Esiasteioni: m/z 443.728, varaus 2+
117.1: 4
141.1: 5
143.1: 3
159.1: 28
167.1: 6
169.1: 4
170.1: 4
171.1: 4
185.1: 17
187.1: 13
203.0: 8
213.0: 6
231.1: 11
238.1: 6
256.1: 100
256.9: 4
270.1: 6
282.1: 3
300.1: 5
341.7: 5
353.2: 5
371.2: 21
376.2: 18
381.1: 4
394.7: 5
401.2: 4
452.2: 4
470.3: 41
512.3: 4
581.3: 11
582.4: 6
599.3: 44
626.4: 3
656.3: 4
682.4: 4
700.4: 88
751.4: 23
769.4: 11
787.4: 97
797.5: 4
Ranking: {"VSTEVDAR[Label:13C(6)15N(4)]": "near certain"}
Modifications: a heavy SILAC label on R8
Calculated monoisotopic mass: 885.4431 Da
Explained intensity: 79%
Bond coverage: 7 of 7
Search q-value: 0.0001
Protein: Transaldolase (TALDO1, P37837)
Protein's organism: Homo sapiens
Peak labels: a2+ at 159.1, y1-H2O+ at 167.1, b2-H2O+ at 169.1, y1+ at 185.1, b2+ at 187.1, y2+ at 256.1, b3-H2O+ at 270.1, y5++ at 300.1, y3-H2O+ at 353.2, y3+ at 371.2, y4-H2O+ at 452.2, y4+ at 470.3, y5-H2O+ at 581.3, y5+ at 599.3, y6-H2O+ at 682.4, y6+ at 700.4, y7-H2O+ at 769.4, y7+ at 787.4

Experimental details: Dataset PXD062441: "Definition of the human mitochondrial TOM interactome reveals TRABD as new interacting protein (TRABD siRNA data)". The biological source of the sample is Homo sapiens. The study maps the human mitochondrial TOM complex interactome and identifies TRABD as a new interactor. In this dataset, HEK293 cells were treated with TRABD siRNA or non-targeting siRNA, SILAC labelled, and lysates were mixed to measure the effect of TRABD knockdown on the cellular proteome, in four biological replicates with a label switch. Experimental condition: strain: HEK293 Flp-In T-REx; material: whole cell lysate; medium: SILAC DMEM high glucose with 10% dialyzed FBS; time: 72 h after siRNA transfection; silac mix: TRABD siRNA versus non-targeting siRNA. The proteins had been digested by trypsin. Instrument: Orbitrap Ascend; fragmentation: HCD. MS2 resolution: low (0.5 m/z tolerance).